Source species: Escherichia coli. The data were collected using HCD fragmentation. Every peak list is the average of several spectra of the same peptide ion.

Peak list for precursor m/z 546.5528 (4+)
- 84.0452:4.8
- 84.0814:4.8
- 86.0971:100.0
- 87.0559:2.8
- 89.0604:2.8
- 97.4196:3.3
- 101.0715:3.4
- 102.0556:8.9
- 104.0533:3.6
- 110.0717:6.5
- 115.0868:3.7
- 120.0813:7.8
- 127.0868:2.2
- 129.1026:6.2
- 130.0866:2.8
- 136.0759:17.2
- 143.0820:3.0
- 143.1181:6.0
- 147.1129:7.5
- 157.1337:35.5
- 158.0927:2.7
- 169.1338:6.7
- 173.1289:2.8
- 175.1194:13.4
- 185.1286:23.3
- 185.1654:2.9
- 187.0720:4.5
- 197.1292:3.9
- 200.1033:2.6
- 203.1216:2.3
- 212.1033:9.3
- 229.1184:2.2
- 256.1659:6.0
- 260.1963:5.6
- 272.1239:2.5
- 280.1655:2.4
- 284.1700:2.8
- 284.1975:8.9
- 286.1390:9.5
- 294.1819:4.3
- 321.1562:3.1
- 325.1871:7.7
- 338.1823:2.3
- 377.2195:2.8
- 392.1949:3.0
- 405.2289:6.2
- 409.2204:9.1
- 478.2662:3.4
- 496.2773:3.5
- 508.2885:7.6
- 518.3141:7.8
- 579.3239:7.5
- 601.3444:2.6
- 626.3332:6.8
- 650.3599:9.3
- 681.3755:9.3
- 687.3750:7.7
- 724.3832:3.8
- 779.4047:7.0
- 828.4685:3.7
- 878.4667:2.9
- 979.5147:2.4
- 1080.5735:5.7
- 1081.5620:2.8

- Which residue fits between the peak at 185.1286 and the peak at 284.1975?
  Gap of 99.0689 observed, consistent with residue mass 99.0684 for valine (V).

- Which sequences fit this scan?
  AIVMPNLAPPVTTVEAAVAYR (prob. 99%)

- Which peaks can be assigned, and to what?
  y1 175.1194 | y2 338.1823 | y3 409.2204 | y4 508.2885 | y5 579.3239 | y6 650.3599 | y7 779.4047 | y8 878.4667 | y9 979.5147 | y10 1080.5735 | y13^2 687.3750 | b2 185.1286 | b3 284.1975 | b6 626.3332 | y1-NH3 158.0927 | y2-NH3 321.1562 | y3-NH3 392.1949 | a2 157.1337 | AA-CO internal 115.0868 | AA internal 143.0820 | PV-CO internal 169.1338 | PV internal 197.1292 | PN internal 212.1033 | VE internal 229.1184 | EAA internal 272.1239 | PPV internal 294.1819 | PNL internal 325.1871 | PPVTT internal 496.2773 | imm E-H2O 84.0452 | imm L/I 86.0971 | imm N 87.0559 | imm E 102.0556 | imm M 104.0533 | imm Y 136.0759 | y10 M+1 1081.5620

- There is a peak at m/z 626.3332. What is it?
  m/z 626.3332: b6, the first 6 residues (AIVMPN), charge 1+.

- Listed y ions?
  y1, y2, y3, y4, y5, y6, y7, y8, y9, y10 and y13.

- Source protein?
  Dihydroorotase (pyrC, P05020), residues 40 to 60.